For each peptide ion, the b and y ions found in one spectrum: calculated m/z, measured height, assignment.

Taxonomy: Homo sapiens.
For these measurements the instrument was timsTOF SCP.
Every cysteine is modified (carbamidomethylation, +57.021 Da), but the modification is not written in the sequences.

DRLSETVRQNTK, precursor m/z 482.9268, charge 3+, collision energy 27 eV
-----
272.135  52 [b2]
362.203  59 [y3]
373.219  40 [y6^2]
385.219  39 [b3]
423.743  41 [y7^2]
472.251  39 [b4]
479.259  59 [b8^2]
488.265  54 [y8^2]
490.262  33 [y4]
531.781  73 [y9^2]
543.289  47 [b9^2]
588.323  52 [y10^2]
600.310  69 [b10^2]
601.294  83 [b5]
646.363  46 [y5]
650.834  100 [b11^2]
702.342  41 [b6]
801.410  17 [b7]
846.479  35 [y7]
-----

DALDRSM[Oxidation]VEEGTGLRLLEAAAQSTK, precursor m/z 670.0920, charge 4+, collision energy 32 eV
-----
335.193  39 [y3]
338.685  77 [y7^2]
403.179  53 [b7^2]
415.182  31 [b4]
452.713  57 [b8^2]
463.251  40 [y4]
517.235  67 [b9^2]
534.288  24 [y5]
571.283  77 [b5]
581.756  51 [b10^2]
594.341  44 [y11^2]
605.325  46 [y6]
658.315  28 [b6]
676.362  30 [y7]
679.394  64 [y13^2]
729.917  38 [y14^2]
758.428  71 [y15^2]
805.351  100 [b7]
805.405  25 [y8]
822.949  35 [y16^2]
880.436  57 [b16^2]
887.471  48 [y17^2]
904.419  40 [b8]
918.489  41 [y9]
937.005  48 [y18^2]
1031.573  18 [y10]
1033.462  18 [b9]
1037.018  54 [b19^2]
1219.526  35 [b11]
-----

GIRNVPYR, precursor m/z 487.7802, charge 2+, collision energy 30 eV
-----
327.214  57 [b3]
338.182  68 [y2]
435.235  74 [y3]
441.257  100 [b4]
534.303  30 [y4]
540.325  94 [b5]
648.346  77 [y5]
800.441  60 [b7]
-----

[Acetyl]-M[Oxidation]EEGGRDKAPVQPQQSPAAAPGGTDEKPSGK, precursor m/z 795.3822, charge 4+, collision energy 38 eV
-----
323.182  32 [y6^2]
388.219  13 [y4]
459.730  54 [y9^2]
488.241  37 [y10^2]
505.160  35 [b4]
516.314  24 [y5]
536.767  100 [y11^2]
572.286  58 [y12^2]
614.785  30 [b11^2]
645.357  25 [y6]
678.814  24 [b12^2]
691.849  42 [y15^2]
718.282  21 [b6]
727.341  45 [b13^2]
760.384  17 [y7]
791.370  54 [b14^2]
855.399  29 [b15^2]
861.431  36 [y8]
863.424  28 [y18^2]
898.915  48 [b16^2]
911.950  17 [y19^2]
918.453  40 [y9]
947.442  16 [b17^2]
975.474  24 [y10]
975.979  22 [y20^2]
982.960  30 [b18^2]
1018.479  38 [b19^2]
1032.442  24 [b9]
1053.997  60 [b20^2]
1072.527  24 [y11]
1143.564  23 [y12]
1228.563  23 [b11]
1356.621  19 [b12]
-----

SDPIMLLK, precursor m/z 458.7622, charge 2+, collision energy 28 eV
-----
260.197  46 [y2]
373.281  45 [y3]
504.321  100 [y4]
617.405  46 [y5]
657.328  28 [b6]
714.458  46 [y6]
829.485  47 [y7]
-----

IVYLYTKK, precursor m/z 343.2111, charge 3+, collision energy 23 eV
-----
275.208  100 [y2]
326.705  66 [y5^2]
376.255  58 [y3]
539.319  64 [y4]
652.403  81 [y5]
815.466  39 [y6]
-----

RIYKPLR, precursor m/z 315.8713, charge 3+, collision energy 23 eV
-----
288.203  41 [y2]
385.256  71 [y3]
386.247  56 [b6^2]
433.256  87 [b3]
513.351  47 [y4]
561.351  100 [b4]
-----

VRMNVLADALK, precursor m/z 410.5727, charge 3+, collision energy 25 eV
-----
260.197  21 [y2]
300.668  18 [b5^2]
331.234  21 [y3]
387.217  21 [b3]
446.261  21 [y4]
501.260  100 [b4]
517.298  52 [y5]
565.821  18 [y10^2]
600.329  33 [b5]
630.382  17 [y6]
713.413  18 [b6]
729.451  9 [y7]
899.477  8 [b8]
970.514  11 [b9]
-----

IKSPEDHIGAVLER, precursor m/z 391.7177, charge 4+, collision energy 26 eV
-----
304.162  41 [y2]
329.218  63 [b3]
404.203  70 [b7^2]
417.246  100 [y3]
516.314  76 [y4]
524.775  59 [b10^2]
644.373  22 [y6]
670.341  52 [b6]
757.457  49 [y7]
807.400  41 [b7]
-----

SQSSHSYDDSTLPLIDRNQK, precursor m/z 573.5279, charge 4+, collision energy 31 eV
-----
303.130  38 [b3]
389.162  39 [b7^2]
389.214  47 [y3]
446.675  49 [b8^2]
492.285  100 [y8^2]
504.189  36 [b9^2]
527.221  36 [b5]
545.315  33 [y4]
548.827  28 [y9^2]
598.229  28 [b11^2]
599.351  32 [y10^2]
614.253  61 [b6]
642.867  39 [y11^2]
660.342  58 [y5]
700.381  26 [y12^2]
757.894  36 [y13^2]
773.426  21 [y6]
777.316  25 [b7]
816.381  28 [b15^2]
839.426  35 [y14^2]
882.942  53 [y15^2]
886.510  24 [y7]
892.343  24 [b8]
951.471  35 [y16^2]
983.563  39 [y8]
1007.370  38 [b9]
1094.402  25 [b10]
-----

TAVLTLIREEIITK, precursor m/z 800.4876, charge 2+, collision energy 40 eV
-----
272.160  70 [b3]
486.292  100 [b5]
599.376  89 [b6]
603.371  54 [y5]
868.561  50 [b8]
1126.647  67 [b10]
1239.731  40 [b11]
-----